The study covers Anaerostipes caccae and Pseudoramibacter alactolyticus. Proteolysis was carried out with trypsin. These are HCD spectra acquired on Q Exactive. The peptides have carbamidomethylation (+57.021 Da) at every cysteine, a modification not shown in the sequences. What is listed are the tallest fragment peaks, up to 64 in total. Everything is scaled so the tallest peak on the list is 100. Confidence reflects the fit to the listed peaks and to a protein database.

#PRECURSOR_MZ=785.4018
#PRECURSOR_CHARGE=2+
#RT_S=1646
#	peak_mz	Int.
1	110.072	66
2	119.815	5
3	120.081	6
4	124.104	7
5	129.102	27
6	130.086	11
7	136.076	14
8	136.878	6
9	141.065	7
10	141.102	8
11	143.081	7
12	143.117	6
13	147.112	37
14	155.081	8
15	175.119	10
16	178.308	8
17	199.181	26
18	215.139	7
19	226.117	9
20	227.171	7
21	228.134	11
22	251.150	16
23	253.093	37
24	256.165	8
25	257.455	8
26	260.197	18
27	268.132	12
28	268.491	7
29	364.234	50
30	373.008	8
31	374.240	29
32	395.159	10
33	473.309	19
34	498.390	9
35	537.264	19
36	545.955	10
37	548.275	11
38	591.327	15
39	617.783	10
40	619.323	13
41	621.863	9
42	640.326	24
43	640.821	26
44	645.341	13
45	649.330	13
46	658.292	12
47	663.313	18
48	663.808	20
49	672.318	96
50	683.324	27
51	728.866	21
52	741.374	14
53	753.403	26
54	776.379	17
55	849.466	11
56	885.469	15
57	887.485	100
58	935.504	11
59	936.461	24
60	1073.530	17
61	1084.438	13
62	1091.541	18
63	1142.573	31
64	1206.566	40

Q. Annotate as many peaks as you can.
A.
H immonium 110.07
y1-H2O 129.10
y1-NH3 130.09
y1 147.11
a2 199.18
internal NL 228.13
internal LH 251.15
internal HD 253.09
y2 260.20
b3 364.23
y3 374.24
y4 473.31
y10-H2O++ 537.26
b6-CH4SO 619.32
y12-H2O++ 663.31
y12-NH3++ 663.81
y12++ 672.32
b6 683.32
y13++ 728.87
parent-CH4SO++ 753.40
y8 887.49
y10-H2O 1073.53
y10 1091.54
y11-CH4SO 1142.57
y11 1206.57

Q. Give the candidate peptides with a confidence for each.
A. LLHDGM[+15.9949]PSTEVNLK [0.99]

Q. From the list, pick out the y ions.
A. y1, y2, y3, y4, y8, y10, y11, y12 and y13.

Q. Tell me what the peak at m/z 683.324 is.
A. That's b6 at m/z 683.324, in other words the first 6 residues (LLHDGM), charge 1+.

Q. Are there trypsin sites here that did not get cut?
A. Count: 0.

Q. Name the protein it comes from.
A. Rubrerythrin (ANACAC_02855, B0MH93, Anaerostipes caccae), residues 63 to 76.